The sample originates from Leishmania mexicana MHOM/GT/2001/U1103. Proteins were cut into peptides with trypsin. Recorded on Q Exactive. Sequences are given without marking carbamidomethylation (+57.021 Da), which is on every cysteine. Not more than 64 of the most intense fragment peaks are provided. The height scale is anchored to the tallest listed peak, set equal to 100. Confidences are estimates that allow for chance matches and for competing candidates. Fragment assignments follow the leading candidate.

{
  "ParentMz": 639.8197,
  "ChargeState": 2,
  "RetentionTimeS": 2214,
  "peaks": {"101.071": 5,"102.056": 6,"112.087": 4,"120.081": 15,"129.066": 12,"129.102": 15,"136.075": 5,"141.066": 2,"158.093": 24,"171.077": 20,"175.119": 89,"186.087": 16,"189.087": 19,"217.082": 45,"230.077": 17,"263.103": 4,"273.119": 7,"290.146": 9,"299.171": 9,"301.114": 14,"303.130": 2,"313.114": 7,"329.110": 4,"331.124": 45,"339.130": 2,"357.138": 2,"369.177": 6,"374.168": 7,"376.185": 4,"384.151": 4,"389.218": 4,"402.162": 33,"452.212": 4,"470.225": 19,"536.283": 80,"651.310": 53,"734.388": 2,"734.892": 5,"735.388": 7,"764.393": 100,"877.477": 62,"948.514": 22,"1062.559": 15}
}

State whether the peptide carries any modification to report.
No.

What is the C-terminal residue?
R, that is, arginine.

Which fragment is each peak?
ion	m/z
y1	175.12
y2	290.15
y3	389.22
y4	536.28
y5	651.31
y6	764.39
y7	877.48
y8	948.51
y9	1062.56
b2	217.08
b3	331.12
b4	402.16
y1-NH3	158.09
y2-NH3	273.12
b3-H2O	313.11
b4-H2O	384.15
a2	189.09
a3	303.13
a4	374.17
internal-NA	186.09
internal-DN	230.08
internal-DF	263.10
internal-NAL	299.17
internal-DNA	301.11
internal-LDF	376.19
R-NH3 immonium	112.09
F immonium	120.08

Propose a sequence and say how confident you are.
1. TDNALLDFVDR, probability 0.99

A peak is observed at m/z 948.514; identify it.
m/z 948.514 is labelled y8, which refers to the last 8 residues (ALLDFVDR), charge 1+.

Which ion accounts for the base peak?
The peak at m/z 764.393 is assigned to y6, which represents the last 6 residues (LDFVDR), charge 1+.